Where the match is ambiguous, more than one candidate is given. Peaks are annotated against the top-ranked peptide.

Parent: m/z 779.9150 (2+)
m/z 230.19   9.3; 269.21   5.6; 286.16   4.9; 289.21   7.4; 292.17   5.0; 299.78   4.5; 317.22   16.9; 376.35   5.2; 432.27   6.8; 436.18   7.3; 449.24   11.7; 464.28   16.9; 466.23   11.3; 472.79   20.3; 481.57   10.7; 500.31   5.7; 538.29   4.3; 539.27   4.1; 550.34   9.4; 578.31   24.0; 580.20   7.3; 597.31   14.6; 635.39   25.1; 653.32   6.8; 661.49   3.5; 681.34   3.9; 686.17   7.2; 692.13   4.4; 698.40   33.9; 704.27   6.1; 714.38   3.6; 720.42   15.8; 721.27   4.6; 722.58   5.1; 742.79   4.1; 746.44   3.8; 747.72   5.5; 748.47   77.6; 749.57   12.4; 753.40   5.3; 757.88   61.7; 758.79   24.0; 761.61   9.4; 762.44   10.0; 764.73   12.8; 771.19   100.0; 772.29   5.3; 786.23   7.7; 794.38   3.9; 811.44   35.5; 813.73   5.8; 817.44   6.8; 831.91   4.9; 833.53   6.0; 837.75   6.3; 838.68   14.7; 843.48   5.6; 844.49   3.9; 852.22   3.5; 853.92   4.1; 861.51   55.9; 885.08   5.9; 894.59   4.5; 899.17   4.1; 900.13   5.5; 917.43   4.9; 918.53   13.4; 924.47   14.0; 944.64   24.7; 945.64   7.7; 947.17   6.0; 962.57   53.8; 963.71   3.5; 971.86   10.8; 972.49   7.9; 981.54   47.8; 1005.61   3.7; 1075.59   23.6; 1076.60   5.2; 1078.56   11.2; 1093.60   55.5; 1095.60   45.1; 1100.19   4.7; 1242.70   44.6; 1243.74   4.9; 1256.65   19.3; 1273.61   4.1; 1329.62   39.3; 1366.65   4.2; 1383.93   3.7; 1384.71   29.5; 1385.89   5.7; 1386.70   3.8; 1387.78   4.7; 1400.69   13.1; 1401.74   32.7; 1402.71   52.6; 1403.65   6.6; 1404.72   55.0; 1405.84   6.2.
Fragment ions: 286.16 = y2-NH3; 289.21 = a1; 317.22 = b1; 449.24 = y3-NH3; 464.28 = b2; 466.23 = y3; 550.34 = a3; 578.31 = b3; 580.20 = y4-NH3; 597.31 = y4; 635.39 = b4; 681.34 = y5-NH3; 698.40 = y5; 720.42 = a5; 748.47 = b5; 749.57 = b5 iso1; 771.19 = precursor-H2O^2; 794.38 = y6-NH3; 811.44 = y6; 833.53 = a6; 843.48 = b6-H2O; 861.51 = b6; 924.47 = y7; 944.64 = b7-H2O; 962.57 = b7; 963.71 = b7 iso1; 981.54 = y8; 1075.59 = b8-H2O; 1078.56 = y9-NH3; 1093.60 = b8; 1095.60 = y9; 1242.70 = y10; 1243.74 = y10 iso1; 1256.65 = b9; 1366.65 = b10-H2O; 1384.71 = b10; 1385.89 = b10 iso1
Rank 1: [+229.1629]-SFNGLLTMYQR (confident)
Molecular formula: C67[13C]4H112N17[15N]O19S
Monoisotopic mass: 1557.8176 Da
Precursor error: -1.4 ppm
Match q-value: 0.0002
Taxon: Homo sapiens
Stretches of unproven order: none

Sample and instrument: This one is from Homo sapiens. Conditions of this sample: fraction: 2. The digesting enzyme was trypsin. Acquisition: CID on Orbitrap Fusion Lumos. Fragment masses are of low resolution, good to about 0.5 m/z.